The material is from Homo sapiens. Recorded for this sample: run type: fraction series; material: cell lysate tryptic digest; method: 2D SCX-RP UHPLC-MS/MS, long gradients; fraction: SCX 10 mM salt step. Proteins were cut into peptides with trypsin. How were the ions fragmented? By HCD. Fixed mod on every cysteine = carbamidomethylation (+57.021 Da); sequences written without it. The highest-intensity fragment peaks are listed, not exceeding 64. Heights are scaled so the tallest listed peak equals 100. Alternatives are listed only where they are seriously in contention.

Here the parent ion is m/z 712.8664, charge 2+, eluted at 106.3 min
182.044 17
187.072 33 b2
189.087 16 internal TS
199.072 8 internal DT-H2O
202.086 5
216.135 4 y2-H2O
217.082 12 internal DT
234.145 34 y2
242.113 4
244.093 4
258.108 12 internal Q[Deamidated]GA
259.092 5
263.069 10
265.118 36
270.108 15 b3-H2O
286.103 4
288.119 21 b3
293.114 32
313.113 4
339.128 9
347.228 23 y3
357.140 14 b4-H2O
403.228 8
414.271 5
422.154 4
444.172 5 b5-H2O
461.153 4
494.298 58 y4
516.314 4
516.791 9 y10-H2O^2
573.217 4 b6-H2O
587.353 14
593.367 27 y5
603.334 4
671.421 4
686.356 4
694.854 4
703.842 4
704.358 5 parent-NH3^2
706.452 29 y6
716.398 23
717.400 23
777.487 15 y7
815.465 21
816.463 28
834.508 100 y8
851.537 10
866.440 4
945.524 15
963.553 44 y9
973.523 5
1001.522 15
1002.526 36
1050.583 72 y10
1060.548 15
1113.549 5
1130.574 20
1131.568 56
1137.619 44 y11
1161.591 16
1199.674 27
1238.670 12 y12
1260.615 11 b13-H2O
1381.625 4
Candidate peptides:
* ADTSSQ[Deamidated]GALVFLSK (almost certain)
Elemental formula: C62H101N15O23
Monoisotopic mass: 1423.7195 Da
Bonds covered: 11 of 13
Taxon: Homo sapiens
Order taken from the database: A1-D2, S13-K14
Probable second peptide in the scan: YEEGEVEALLDR [z=2] - b2 293.114, y3 403.228, b3 422.154, y4 516.314, y5 587.353, y6 716.398, y7 815.465, y9 1001.522, y10 1130.574